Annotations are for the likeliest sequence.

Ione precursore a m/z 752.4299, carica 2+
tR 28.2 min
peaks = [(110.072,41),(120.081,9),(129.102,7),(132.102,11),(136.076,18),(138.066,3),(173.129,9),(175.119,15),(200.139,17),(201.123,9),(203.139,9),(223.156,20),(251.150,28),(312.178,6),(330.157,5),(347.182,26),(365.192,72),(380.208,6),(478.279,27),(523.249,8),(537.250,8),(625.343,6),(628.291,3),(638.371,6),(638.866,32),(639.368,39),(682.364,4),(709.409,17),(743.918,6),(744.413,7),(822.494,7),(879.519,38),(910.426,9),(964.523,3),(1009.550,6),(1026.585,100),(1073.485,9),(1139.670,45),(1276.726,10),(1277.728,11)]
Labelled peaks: 1026.585 = y9, 365.192 = b3, 1139.670 = y10, 110.072 = immonium H, 639.368 = y11++ isotope, 879.519 = y8, 638.866 = y11++, 251.150 = IH internal, 478.279 = b4, 347.182 = b3-H2O, 223.156 = IH-CO internal, 200.139 = a2, 709.409 = y6, 175.119 = y1, 1277.728 = y11 isotope, 1276.726 = y11, 120.081 = immonium F, 744.413 = p-NH3++ isotope, 822.494 = y7, 625.343 = b5, 312.178 = y2, 1009.550 = y9-NH3, 638.371 = y5, 743.918 = p-NH3++, 682.364 = b6
Best match: NIHIFGLANVLHR
Estimated probability: 0.99
Other contenders: none close
Chemical formula: C69H110N22O16
Calculated mass: 1502.8470 Da
Error: -1.2 ppm
Intensity explained: 83%
Bond coverage: 9 of 12
Organism: Homo sapiens
Residues whose order the peaks leave open: N1-I2, N9-L11

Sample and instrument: The sample was taken from Homo sapiens. The sample: run type: fraction series; strain: MHCC97H; material: cells; health: hepatocellular carcinoma; method: Q Exactive, data-dependent LC-MS/MS; fraction: fraction 21. Method used for fragmentation: HCD.